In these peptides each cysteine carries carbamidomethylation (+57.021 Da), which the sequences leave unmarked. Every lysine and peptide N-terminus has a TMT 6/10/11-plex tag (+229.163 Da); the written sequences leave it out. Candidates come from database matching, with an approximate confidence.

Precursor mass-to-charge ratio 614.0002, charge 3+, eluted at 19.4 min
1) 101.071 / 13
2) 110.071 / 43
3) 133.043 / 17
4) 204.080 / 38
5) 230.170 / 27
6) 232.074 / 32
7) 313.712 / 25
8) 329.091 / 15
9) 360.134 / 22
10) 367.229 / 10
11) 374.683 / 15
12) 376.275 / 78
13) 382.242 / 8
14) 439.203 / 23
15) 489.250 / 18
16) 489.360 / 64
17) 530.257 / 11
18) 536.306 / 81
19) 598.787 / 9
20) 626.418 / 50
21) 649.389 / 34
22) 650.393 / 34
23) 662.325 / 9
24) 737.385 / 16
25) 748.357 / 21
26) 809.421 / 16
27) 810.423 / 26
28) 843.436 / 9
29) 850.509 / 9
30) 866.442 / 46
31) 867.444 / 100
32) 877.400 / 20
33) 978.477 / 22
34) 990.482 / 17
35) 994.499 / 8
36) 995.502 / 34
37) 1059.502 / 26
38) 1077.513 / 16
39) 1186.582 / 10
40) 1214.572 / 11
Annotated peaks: {"y(1) +K": 376.275, "y(2) +I": 489.360, "y(3) +H": 626.418, "y(3)(2+)": 313.712, "y(4)(2+) +H": 382.242, "y(5) +S": 850.509, "y(10)(2+)": 737.385, "b(1) +H": 367.229, "b(4) +HED": 748.357, "b(4)(2+)": 374.683, "b(5) +E": 877.400, "b(5)(2+)": 439.203, "b(6) +I": 990.482, "b(7) +S": 1077.513, "b(8) +H": 1214.572, "b(7)-H2O": 1059.502, "b(7)-H2O(2+)": 530.257, "b(8)-H2O(2+)": 598.787, "a(8)": 1186.582, "imm. H": 110.071, "cleaved tag": 230.170}
Likeliest peptide: HHEDEISHHIK
Est. probability: 99%
Runners-up: none
Elemental formula: C75[13C]8H128N22[15N]2O23
Calculated monoisotopic mass: 1838.9793 Da
Backbone bonds with an ion: 8 of 10
Residues whose order the peaks leave open: H2-D4

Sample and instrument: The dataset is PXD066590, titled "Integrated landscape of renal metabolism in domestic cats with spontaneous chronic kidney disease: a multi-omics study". Sample: Felis catus. Digestion enzyme: trypsin. The peptides were measured on Orbitrap Fusion Lumos.